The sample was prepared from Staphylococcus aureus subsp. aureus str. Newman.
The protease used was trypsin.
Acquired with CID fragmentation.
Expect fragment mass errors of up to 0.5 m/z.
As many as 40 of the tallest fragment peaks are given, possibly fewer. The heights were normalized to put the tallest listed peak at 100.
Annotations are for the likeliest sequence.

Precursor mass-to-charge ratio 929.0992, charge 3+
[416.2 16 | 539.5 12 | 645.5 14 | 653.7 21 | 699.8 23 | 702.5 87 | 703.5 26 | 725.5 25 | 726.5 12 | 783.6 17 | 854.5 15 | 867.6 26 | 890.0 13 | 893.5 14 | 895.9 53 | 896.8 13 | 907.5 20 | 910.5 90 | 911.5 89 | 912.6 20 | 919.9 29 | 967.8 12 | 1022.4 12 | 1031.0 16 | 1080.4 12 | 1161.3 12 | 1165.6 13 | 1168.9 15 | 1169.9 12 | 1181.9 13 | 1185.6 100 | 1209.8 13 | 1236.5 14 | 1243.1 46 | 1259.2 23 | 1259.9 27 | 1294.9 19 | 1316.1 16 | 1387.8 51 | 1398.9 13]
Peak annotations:
416.2 b3
699.8 b11(2+)
725.5 y7
726.5 y7 M+1
854.5 y8
967.8 y9
1022.4 y17(2+) or b16-H2O(2+)
1031.0 b16(2+)
1185.6 y20(2+)
1243.1 y21(2+)
1387.8 y12
1398.9 b11
Candidate: YHDPETNEK(+8)YIPYC(cam)IEPSLGADR(+10), fairly high
PTMs: a heavy SILAC label on K9, carbamidomethylation on C14 and a heavy SILAC label on R23
Calculated monoisotopic mass: 2784.2820 Da
Intensity explained: 32%
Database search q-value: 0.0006
Neutral mass: 2784.276 Da
Order not shown by the fragments: Y1-H2, P4-I11, P12-C14, P17-R23